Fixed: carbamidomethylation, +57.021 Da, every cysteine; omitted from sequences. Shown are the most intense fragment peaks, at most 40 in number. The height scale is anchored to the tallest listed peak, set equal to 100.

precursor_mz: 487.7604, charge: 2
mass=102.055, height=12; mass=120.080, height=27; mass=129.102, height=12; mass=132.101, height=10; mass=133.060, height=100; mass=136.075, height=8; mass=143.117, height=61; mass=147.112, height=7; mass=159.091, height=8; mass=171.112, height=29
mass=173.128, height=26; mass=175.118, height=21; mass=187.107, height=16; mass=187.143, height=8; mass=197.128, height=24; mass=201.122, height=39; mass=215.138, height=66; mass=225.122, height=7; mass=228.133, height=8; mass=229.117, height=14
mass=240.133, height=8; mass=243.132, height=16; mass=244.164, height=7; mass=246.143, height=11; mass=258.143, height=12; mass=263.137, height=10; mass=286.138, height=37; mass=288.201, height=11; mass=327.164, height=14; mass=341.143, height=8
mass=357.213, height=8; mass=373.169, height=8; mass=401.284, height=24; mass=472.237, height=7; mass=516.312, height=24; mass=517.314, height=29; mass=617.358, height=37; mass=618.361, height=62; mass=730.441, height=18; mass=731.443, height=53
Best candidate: GIDVSGISLN
Reliability: near certain
Could also be: nothing close
Chemical formula: C41H71N11O16
Monoisotopic mass: 973.5080 Da
Explained intensity: 32%
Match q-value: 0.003
Source protein: Dihydrolipoyl dehydrogenase (LOC116287806, A0A6P8H1U8)
Fragment matches:
- 133.06: y_1 +N
- 246.14: y_2 +L
- 171.11: b_2 +GI
- 286.14: b_3 +D
- 472.24: b_5 +VS
- 228.13: y_2-H2O
- 229.12: y_2-NH3
- 143.12: a_2
- 258.14: a_3
- 357.21: int. VSGI

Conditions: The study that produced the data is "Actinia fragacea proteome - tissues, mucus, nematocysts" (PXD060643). Sampled organism(s): Actinia fragacea. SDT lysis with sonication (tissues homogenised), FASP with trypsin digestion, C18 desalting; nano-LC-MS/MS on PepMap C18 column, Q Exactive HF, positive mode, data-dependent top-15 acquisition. Sample details: extract: SDT buffer protein extract, trypsin digest. The protease used was trypsin. Tandem mass spectra were obtained on Q Exactive HF by means of HCD fragmentation.